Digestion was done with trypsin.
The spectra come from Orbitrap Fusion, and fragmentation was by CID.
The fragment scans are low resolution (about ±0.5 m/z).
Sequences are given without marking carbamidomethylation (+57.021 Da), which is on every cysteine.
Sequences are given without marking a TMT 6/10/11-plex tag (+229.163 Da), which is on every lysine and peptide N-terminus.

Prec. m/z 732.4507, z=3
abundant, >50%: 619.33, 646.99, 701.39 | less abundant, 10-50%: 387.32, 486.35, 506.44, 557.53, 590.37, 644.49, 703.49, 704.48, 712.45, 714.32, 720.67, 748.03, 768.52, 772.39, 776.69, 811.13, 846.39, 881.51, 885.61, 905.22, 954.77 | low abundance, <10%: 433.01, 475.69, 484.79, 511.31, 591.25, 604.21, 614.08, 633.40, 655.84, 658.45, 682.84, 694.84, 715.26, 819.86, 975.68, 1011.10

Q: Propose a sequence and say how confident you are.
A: LPASAVLSAGTLLAGSAVVLR (prob. 99%)

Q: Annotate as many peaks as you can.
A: 701.39 [y7], 646.99 [b12-H2O++], 712.45 [b13++], 905.22 [b18++], 954.77 [b19++], 776.69 [b15++], 748.03 [b14++], 590.37 [b11-H2O++], 486.35 [y4], 714.32 [y15++], 772.39 [y8], 387.32 [y3], 703.49 [b13-H2O++], 885.61 [y9], 557.53 [y5], 768.52 [b6], 644.49 [y6], 811.13 [b16-H2O++], 881.51 [b7], 1011.10 [b20++], 655.84 [b12++], 511.31 [b3], 484.79 [b8++]

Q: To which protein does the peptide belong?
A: Uncharacterized protein (PAPYR_9259, A0ABQ8UEF6), residues 379 to 399.

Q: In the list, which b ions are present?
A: b3, b6, b7, b8, b12, b13, b14, b15, b18, b19 and b20.